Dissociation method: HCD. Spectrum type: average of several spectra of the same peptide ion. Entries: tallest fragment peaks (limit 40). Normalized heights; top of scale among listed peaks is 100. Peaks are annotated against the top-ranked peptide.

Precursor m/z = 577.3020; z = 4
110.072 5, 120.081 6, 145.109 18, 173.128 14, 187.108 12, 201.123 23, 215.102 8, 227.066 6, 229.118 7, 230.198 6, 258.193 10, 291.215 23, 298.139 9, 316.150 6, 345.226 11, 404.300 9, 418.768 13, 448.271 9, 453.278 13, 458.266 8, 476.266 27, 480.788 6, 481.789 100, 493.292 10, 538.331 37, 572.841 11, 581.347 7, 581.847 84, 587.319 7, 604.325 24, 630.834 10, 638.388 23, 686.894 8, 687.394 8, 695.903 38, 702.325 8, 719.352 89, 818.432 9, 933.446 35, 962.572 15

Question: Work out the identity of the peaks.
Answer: y1 = 291.215; y2 = 404.300; y4++ = 418.768; y7++ = 587.319; y8++ = 630.834; b1 = 258.193; b2 = 345.226; b3 = 476.266; b4 = 604.325; b5 = 719.352; b7 = 933.446; y5-H3PO4++ = 453.278; y6-H3PO4 = 962.572; y6-H3PO4++ = 481.789; y7-H3PO4++ = 538.331; y8-H3PO4++ = 581.847; y9-H3PO4++ = 638.388; y10-H3PO4++ = 695.903; b5-NH3 = 702.325; a1 = 230.198; a3 = 448.271; int LS-CO = 173.128; int DV-CO = 187.108; int LS = 201.123; int DV = 215.102; int DL = 229.118; int DLS-H2O = 298.139; int DLS = 316.150; intact tag = 145.109

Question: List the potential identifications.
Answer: (itraq4)-ISMQDVDLSLGS(ph)C(cam)K(itraq4)LK(itraq4) 99%

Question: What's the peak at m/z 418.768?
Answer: m/z 418.768 represents y4++, namely the last 4 residues (CKLK), charge 2+.

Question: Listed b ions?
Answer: b1, b2, b3, b4, b5 and b7.

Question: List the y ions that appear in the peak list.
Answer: y1, y2, y4, y7 and y8.